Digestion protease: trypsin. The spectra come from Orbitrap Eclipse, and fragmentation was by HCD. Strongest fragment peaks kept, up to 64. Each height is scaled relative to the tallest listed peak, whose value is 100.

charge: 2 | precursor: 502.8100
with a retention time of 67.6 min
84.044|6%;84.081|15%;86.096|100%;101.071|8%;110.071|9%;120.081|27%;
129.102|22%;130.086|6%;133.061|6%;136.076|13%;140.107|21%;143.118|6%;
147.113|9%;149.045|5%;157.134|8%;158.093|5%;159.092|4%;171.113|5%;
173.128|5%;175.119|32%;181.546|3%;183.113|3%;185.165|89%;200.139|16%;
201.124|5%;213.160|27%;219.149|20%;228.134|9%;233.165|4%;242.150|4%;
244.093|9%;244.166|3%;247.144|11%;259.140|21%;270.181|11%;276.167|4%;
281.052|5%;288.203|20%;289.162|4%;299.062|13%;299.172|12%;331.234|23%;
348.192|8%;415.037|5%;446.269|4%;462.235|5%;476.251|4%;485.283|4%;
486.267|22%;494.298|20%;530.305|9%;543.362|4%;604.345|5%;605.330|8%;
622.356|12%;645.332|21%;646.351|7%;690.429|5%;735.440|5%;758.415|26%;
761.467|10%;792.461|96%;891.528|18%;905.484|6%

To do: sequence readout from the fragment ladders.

The 2+ precursor at m/z 502.8100 corresponds to a neutral mass of 1003.605 Da.

y ladder from the C-terminus, baseline water + proton = 19.018:
y1 147.113: +128.095 = K
y? 331.234: +184.121 = possibly A + L/I (order not shown)
y? 494.298: +163.064 = Y
y? 622.356: +128.058 = Q
y? 735.440: +113.084 = L/I
y? 792.461: +57.021 = G
y? 891.528: +99.067 = V
How far from the last y ion to MH+? 113.08 = L/I

b ions in order from the N-terminus, measured from a proton (1.007):
b2 213.160: +212.153 = possibly L/I + V (order not shown)
b3 270.181: +57.021 = G

Partial sequence: LVGLQY<gap 184.121>K. Any L could be I.

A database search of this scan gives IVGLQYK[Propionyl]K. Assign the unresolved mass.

184.121: K[Propionyl], 184.121 by calculation
Whole peptide: calculated 1003.607 Da, measured 1003.605.

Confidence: 0.90
Peak assignments: [(84.044, "immonium Q-17"), (84.081, "immonium K-17"), (86.096, "immonium L/I"), (101.071, "immonium Q"), (129.102, "y1-18"), (130.086, "y1-17"), (136.076, "immonium Y"), (143.118, "int(GL-28)"), (147.113, "y1"), (171.113, "int(GL)"), (185.165, "a2"), (213.160, "b2"), (242.150, "int(LQ)"), (270.181, "b3"), (299.172, "int(GLQ)"), (331.234, "y2"), (348.192, "int(YK[Propionyl])"), (446.269, "y7^2"), (462.235, "int(GLQY)"), (476.251, "int(QYK[Propionyl])"), (494.298, "y3"), (604.345, "y4-18"), (605.330, "y4-17"), (622.356, "y4"), (735.440, "y5"), (792.461, "y6"), (891.528, "y7")]